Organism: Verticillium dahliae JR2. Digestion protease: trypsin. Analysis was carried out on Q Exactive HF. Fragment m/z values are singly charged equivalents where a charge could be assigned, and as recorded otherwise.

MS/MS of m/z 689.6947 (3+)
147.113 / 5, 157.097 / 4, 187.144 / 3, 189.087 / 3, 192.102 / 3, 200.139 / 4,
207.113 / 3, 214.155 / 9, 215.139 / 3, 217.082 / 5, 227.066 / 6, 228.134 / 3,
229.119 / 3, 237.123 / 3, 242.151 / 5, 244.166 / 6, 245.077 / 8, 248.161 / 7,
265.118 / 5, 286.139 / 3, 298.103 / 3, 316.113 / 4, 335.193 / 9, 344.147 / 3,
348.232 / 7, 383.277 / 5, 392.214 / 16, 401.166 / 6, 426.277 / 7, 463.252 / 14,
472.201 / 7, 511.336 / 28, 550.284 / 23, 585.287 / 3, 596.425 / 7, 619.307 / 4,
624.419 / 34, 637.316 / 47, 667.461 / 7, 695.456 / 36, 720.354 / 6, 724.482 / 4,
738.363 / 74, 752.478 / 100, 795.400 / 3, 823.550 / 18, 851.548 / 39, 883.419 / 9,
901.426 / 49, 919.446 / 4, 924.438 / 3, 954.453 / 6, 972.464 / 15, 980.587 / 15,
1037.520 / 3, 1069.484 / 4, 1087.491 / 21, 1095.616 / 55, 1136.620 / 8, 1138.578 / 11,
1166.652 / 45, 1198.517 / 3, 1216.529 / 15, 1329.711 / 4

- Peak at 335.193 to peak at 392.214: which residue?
  Between the peaks lies a gap of 57.021, matching glycine (G), for which the residue mass is 57.021.

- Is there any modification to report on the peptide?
  No modifications to list.

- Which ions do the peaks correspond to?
  * 147.11 = y1 +K
* 248.16 = y2 +T
* 335.19 = y3 +S
* 392.21 = y4 +G
* 463.25 = y5 +A
* 550.28 = y6 +S
* 637.32 = y7 +S
* 738.36 = y8 +T
* 901.43 = y9 +Y
* 972.46 = y10 +A
* 1087.49 = y11 +D
* 1216.53 = y12 +E
* 383.28 = b3 +RLL
* 511.34 = b4 +Q
* 624.42 = b5 +L
* 695.46 = b6 +A
* 348.23 = b6²⁺
* 752.48 = b7 +G
* 851.55 = b8 +V
* 426.28 = b8²⁺
* 980.59 = b9 +E
* 1095.62 = b10 +D
* 1166.65 = b11 +A
* 1329.71 = b12 +Y
* 619.31 = y7-H2O
* 720.35 = y8-H2O
* 883.42 = y9-H2O
* 954.45 = y10-H2O
* 1069.48 = y11-H2O
* 1198.52 = y12-H2O
* 596.43 = a5
* 667.46 = a6
* 724.48 = a7
* 823.55 = a8
* 157.10 = int GV
* 189.09 = int TS
* 214.16 = int LQ-CO
* 217.08 = int ED-CO
* 227.07 = int ED-H2O
* 228.13 = int AGV
* 229.12 = int VE
* 237.12 = int YT-CO
* 242.15 = int LQ
* 245.08 = int ED
* 265.12 = int YT
* 286.14 = int GVE
* 298.10 = int EDA-H2O
* 316.11 = int EDA
* 344.15 = int VED
* 401.17 = int GVED

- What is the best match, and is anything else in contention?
  RLLQLAGVEDAYTSSAGSTK
Reliability: 99%

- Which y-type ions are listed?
  y1, y2, y3, y4, y5, y6, y7, y8, y9, y10, y11 and y12.